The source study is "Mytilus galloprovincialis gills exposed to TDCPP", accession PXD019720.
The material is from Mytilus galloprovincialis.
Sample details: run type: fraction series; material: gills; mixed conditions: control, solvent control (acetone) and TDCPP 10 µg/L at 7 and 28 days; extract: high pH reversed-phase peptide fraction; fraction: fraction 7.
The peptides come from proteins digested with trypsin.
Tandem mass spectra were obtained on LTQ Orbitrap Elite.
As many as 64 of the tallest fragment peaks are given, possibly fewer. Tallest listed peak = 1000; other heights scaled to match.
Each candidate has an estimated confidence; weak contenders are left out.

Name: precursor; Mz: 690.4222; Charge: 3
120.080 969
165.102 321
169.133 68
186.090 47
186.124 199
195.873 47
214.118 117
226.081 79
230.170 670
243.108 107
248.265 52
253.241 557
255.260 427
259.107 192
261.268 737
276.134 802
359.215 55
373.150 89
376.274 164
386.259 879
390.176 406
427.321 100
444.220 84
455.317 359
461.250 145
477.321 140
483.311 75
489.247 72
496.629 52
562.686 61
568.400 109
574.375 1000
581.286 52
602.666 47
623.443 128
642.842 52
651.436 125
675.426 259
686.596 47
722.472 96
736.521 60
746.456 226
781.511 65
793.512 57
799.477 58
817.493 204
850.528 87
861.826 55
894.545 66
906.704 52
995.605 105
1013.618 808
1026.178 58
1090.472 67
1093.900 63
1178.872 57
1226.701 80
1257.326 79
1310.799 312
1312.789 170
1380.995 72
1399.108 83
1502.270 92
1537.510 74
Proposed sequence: FQNVLPK[TMT6plex]PVAATPTK[TMT6plex]
Confidence: confident, 99%
Other candidates: none found
Modified residues: a TMT 6/10/11-plex tag on K7 and a TMT 6/10/11-plex tag on K15
Calculated monoisotopic mass: 2068.2450 Da
Explained intensity: 58%
Observed mass: 2068.245 Da
Matched peaks: imm F = 120.080 | int. NV-28 = 186.124 | int. NV = 214.118 | cleaved tag = 230.170 | int. QN = 243.108 | b2-17 = 259.107 | b2 = 276.134 | b3-17 = 373.150 | y1 = 376.274 | b3 = 390.176 | int. PK[TMT6plex]-28 = 427.321 | int. PK[TMT6plex] = 455.317 | a4 = 461.250 | y2 = 477.321 | b4 = 489.247 | int. LPK[TMT6plex] = 568.400 | y3 = 574.375 | int. PK[TMT6plex]PV = 651.436 | y4 = 675.426 | int. PK[TMT6plex]PVA = 722.472 | y5 = 746.456 | int. PK[TMT6plex]PVAA = 793.512 | y6-18 = 799.477 | y6 = 817.493 | y8-18 = 995.605 | y8 = 1013.618